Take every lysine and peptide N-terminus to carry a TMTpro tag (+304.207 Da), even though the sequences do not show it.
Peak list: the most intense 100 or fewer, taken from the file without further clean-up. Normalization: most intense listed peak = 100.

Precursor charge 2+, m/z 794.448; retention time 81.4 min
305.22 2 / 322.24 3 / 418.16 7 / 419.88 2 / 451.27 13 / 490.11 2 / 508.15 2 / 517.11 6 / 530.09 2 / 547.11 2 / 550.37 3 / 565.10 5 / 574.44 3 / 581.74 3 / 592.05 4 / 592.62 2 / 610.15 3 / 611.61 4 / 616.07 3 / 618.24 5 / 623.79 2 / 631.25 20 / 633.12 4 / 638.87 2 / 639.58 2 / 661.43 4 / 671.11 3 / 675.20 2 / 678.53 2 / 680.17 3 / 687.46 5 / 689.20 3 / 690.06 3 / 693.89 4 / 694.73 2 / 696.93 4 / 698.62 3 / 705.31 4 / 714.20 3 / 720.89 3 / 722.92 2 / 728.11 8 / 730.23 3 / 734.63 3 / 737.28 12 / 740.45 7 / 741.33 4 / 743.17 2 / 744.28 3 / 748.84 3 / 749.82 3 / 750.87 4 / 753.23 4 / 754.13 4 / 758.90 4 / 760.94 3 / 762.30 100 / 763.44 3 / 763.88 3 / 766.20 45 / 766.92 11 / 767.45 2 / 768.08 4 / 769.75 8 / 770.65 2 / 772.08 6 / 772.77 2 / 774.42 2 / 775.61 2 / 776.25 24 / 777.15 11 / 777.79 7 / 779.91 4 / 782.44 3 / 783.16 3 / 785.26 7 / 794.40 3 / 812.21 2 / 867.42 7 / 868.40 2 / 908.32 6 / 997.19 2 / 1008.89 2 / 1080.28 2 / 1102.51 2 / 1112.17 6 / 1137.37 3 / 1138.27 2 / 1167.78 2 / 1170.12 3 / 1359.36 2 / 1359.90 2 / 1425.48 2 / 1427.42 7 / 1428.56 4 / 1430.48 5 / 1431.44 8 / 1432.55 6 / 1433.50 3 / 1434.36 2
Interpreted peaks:
- y1 +K, 451.27
- y2 +V, 550.37
- y6, 908.32
- b1 +L, 418.16
- b2 +M(ox), 565.10
- b3 +D, 680.17
- b4 +G, 737.28
- b8, 1137.37
- y4-H2O, 762.30
- b8+i, 1138.27
First choice: LM(ox)DGATEVK
Match probability: 0.95
PTMs: oxidation on M2
Chemical formula: C56[13C]14H120N12[15N]4O22S
Calculated mass: 1586.8835 Da
Matched intensity: 28%
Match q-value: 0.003
Neutral mass: 1586.881 Da
Order taken from the database: A5-E7

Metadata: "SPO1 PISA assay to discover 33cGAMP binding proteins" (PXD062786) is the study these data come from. Sample origin: Bacillus phage SPO1. Sample details: material: phage-infected cell lysate; extract: soluble protein after heat treatment (PISA); multiplexed conditions: buffer control, 3′3′-cGAMP 200 µM, 3′3′-cGG 200 µM; heat gradient 48–58 °C. The digest was prepared with trypsin. Data were collected with CID fragmentation on Orbitrap Eclipse. Fragment masses are of low resolution, good to about 0.5 m/z.